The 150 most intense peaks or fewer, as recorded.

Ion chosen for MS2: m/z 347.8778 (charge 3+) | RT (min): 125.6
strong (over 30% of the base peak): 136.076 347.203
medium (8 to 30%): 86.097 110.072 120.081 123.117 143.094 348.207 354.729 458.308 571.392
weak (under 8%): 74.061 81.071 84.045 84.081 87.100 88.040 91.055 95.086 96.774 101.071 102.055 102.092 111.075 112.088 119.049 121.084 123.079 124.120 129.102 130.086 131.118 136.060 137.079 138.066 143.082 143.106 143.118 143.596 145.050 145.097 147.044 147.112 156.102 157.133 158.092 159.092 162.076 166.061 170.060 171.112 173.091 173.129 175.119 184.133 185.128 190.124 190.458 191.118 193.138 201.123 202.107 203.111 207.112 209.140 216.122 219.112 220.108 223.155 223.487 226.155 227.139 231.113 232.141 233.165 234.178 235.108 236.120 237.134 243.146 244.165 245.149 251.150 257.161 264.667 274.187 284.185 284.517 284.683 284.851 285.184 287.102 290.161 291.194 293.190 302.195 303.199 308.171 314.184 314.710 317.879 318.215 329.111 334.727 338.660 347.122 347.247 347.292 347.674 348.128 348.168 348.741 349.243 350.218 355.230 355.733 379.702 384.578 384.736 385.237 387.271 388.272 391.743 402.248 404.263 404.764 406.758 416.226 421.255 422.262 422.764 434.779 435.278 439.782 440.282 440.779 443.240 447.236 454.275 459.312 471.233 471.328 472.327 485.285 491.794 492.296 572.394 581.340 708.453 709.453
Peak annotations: 175.119 -> y1 +R, 274.187 -> y2 +V, 387.271 -> y3 +L, 458.308 -> y4 +A, 571.392 -> y5 +L, 708.453 -> y6 +H, 354.729 -> y6^2, 404.263 -> y7^2 +V, 439.782 -> y8^2 +A, 235.108 -> b2 +YA, 471.233 -> b4 +VH, 236.120 -> b4^2, 158.092 -> y1-NH3, 257.161 -> y2-NH3, 207.112 -> a2, 443.240 -> a4, 143.118 -> internal AV-CO, 157.133 -> internal LA-CO, 171.112 -> internal AV, 185.128 -> internal LA, 209.140 -> internal VH-CO, 223.155 -> internal HL-CO, 237.134 -> internal VH, 251.150 -> internal HL, 308.171 -> internal AVH, 350.218 -> internal VHL, 421.255 -> internal AVHL, 86.097 -> L/I immonium, 110.072 -> H immonium, 112.088 -> R-NH3 immonium, 136.076 -> Y immonium, 87.100 -> L/I immonium iso1, 111.075 -> H immonium iso1, 137.079 -> Y immonium iso1, 355.230 -> y6^2 iso1, 355.733 -> y6^2 iso2, 388.272 -> y3 iso1, 404.764 -> y7^2 iso1, 440.282 -> y8^2 iso1, 440.779 -> y8^2 iso2, 459.312 -> y4 iso1, 572.394 -> y5 iso1, 709.453 -> y6 iso1
Best match: YAVHLALVR
Estimated probability: 99%
Modifications: none
Formula: C49H80N14O11
Mass error: -1.5 ppm
Bonds covered: 8 of 8
Neutral mass: 1040.612 Da
Specificity: one end was not made by the enzyme
Stretches of unproven order: none

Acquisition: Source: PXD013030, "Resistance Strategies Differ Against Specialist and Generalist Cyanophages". Sample details: organism: Synechococcus; treatment: cyanophage infection. The enzyme used for digestion was trypsin. The instrument was Q Exactive, and the fragmentation method was HCD.